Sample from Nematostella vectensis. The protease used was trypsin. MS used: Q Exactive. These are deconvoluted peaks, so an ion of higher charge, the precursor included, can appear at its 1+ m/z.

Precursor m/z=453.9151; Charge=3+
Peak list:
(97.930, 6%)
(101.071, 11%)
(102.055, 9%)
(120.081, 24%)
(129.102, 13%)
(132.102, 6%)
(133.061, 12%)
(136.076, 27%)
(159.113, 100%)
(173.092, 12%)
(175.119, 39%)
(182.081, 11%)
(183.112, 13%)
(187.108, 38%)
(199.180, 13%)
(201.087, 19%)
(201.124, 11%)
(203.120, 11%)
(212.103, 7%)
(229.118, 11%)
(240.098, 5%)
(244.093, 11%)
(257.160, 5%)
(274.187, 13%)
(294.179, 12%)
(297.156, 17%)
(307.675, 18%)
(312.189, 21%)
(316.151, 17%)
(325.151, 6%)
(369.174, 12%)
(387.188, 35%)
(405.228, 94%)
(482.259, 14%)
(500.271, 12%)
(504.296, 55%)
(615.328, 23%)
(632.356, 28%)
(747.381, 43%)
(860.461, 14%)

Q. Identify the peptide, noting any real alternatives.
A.
1) SVEALLDQVMVR (99%)

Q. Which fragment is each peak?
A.
101.07 immonium Q
102.06 immonium E
159.11 a2
173.09 internal EA-CO
175.12 y1
187.11 b2
201.09 internal EA
201.12 internal VE-CO
203.12 y3++
229.12 internal VE
244.09 internal DQ
257.16 y2-NH3
274.19 y2
316.15 b3
369.17 b4-H2O
387.19 b4
405.23 y3
482.26 b5-H2O
500.27 b5
504.30 y4
615.33 y5-NH3
632.36 y5
747.38 y6
860.46 y7

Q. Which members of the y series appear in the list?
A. y1, y2, y3, y4, y5, y6 and y7.